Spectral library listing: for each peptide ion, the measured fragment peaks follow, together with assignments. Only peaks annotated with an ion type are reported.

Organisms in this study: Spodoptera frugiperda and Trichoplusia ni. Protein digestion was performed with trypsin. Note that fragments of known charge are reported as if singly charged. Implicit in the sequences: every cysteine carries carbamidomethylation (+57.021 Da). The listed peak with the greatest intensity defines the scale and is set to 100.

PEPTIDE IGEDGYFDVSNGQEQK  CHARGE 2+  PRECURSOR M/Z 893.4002
136.076	11	immonium Y
171.111	8	b2
187.070	10	int GE
300.156	13	b3
302.096	11	int GED
336.120	14	int DGY
589.292	18	y5
703.335	18	y6
790.373	100	y7
889.429	43	y8
1004.461	81	y9
1151.534	100	y10
1371.614	16	y12
P(correct): 0.99

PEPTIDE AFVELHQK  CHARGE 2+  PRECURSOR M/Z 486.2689
120.081	51	immonium F
129.102	22	y1-H2O
147.113	6	y1
191.118	95	a2
201.124	6	int VE-CO
219.113	46	b2
219.149	11	int FV-CO
229.120	5	int VE
247.145	6	int FV
251.149	2	int LH
257.162	9	y2-H2O
258.144	12	y2-NH3
266.124	10	int HQ
275.172	10	y2
318.182	7	b3
377.220	11	y6²⁺
379.209	3	int LHQ
380.194	8	int ELH
412.230	26	y3
450.750	10	y7²⁺
479.262	13	int VELH
525.317	25	y4
636.347	9	y5-H2O
637.336	3	y5-NH3
654.357	68	y5
736.405	6	y6-NH3
753.427	100	y6
900.499	3	y7
P(correct): 0.99

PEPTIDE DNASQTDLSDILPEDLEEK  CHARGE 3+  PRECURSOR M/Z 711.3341
147.112	2	y1
173.129	12	int LS-CO
201.124	6	int LS
229.118	4	int DL
230.077	9	b2
258.144	1	y2-H2O
276.155	3	y2
301.115	5	b3
316.150	1	int DLS
342.129	8	int PED
405.198	3	y3
455.215	3	int LPED
498.193	2	b5-H2O
518.282	4	y4
584.258	7	int PEDLE
617.255	2	b6
633.311	6	y5
713.304	6	int PEDLEE
715.258	2	b7-NH3
732.281	5	b7
762.358	7	y6
827.359	3	b8-H2O
828.341	4	b8-NH3
841.399	2	y7-H2O
845.375	5	b8
859.405	100	y7
972.491	13	y8
1029.415	3	b10-H2O
1047.425	7	b10
1085.569	1	y9
P(correct): 0.99

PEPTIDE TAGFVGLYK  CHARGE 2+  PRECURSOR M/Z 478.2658
120.081	25	immonium F
129.102	15	y1-H2O
130.086	5	y1-NH3
136.077	20	immonium Y
145.097	88	a2
147.113	19	y1
173.092	42	b2
230.114	5	b3
310.175	18	y2
361.189	11	int GFVG
480.281	24	y4
579.352	18	y5
726.419	5	y6
783.440	100	y7
854.473	24	y8
P(correct): 0.99